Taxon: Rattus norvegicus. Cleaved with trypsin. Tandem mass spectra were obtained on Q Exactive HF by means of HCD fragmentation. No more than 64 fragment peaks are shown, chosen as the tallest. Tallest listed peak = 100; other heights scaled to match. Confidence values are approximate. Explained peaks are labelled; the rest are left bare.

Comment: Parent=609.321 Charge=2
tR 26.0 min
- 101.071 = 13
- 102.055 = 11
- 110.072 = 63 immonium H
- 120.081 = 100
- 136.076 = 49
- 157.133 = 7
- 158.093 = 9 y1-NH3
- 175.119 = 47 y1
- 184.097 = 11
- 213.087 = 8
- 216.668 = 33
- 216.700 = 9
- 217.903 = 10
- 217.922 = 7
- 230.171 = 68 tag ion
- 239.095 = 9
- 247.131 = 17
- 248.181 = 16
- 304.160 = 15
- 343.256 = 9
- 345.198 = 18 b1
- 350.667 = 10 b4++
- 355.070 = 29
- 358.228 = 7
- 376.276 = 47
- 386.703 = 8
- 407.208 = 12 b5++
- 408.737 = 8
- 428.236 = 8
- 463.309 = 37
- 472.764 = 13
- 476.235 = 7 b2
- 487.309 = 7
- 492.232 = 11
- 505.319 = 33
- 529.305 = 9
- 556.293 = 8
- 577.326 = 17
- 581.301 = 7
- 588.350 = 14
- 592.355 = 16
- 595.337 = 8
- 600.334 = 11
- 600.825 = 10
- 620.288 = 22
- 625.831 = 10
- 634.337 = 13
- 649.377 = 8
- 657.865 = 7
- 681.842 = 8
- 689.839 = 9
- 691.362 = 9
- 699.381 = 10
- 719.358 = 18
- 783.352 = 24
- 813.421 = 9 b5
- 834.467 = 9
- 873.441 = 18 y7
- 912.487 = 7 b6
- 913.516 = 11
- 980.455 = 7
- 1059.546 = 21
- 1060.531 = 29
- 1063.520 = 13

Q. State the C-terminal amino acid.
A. Arginine (R).

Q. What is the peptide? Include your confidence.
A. [+229.1629]-DMHSLVMR (confident, 99%)

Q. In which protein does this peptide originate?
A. SPRY domain-containing protein 7 (Spryd7, Q5M7T2), residues 96 to 103.

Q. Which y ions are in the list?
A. y1 and y7.